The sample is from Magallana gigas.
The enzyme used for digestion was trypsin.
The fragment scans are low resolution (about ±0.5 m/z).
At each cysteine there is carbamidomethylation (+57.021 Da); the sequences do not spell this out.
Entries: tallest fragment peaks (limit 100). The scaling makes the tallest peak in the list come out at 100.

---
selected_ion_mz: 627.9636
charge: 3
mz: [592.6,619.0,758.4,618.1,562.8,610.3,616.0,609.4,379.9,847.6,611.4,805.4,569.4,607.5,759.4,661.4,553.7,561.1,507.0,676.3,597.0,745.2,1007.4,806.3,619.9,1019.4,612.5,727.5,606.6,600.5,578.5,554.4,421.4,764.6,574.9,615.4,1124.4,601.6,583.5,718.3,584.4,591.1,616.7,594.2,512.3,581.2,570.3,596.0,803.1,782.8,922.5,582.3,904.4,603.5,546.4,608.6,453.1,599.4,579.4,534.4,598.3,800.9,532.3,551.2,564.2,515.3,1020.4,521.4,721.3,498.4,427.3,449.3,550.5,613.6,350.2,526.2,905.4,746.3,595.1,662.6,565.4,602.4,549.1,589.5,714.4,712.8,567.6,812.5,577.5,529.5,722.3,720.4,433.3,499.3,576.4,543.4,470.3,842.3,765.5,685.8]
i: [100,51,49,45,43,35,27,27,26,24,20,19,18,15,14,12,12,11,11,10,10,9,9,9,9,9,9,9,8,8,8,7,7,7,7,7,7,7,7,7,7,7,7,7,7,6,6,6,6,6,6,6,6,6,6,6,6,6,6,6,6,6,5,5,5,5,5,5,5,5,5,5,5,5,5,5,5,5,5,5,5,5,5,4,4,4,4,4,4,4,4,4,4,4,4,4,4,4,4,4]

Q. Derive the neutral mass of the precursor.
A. Mass (neutral) 1880.869 Da, computed as (m/z − 1.00728) × 3.

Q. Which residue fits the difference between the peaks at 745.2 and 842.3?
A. Difference 97.1, in line with proline (P) (residue mass 97.1).

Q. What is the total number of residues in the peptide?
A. 17 residues.

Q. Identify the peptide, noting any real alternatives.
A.
- TSEDKPSPPGQPEELDR (99%)

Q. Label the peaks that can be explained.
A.
* 758.4 = y6
* 562.8 = b11++
* 379.9 = y6++
* 847.6 = y15++
* 569.4 = y10++
* 759.4 = y6 isotope
* 661.4 = y5 or y12++
* 553.7 = b11-H2O++
* 561.1 = b5
* 676.3 = b13++
* 745.2 = b7
* 1124.4 = b11
* 532.3 = y4
* 746.3 = b7 isotope
* 842.3 = b8

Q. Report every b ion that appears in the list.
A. b5, b7, b8, b11 and b13.

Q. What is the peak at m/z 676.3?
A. At m/z 676.3 the ion is b13++, which denotes the first 13 residues (TSEDKPSPPGQPE), charge 2+.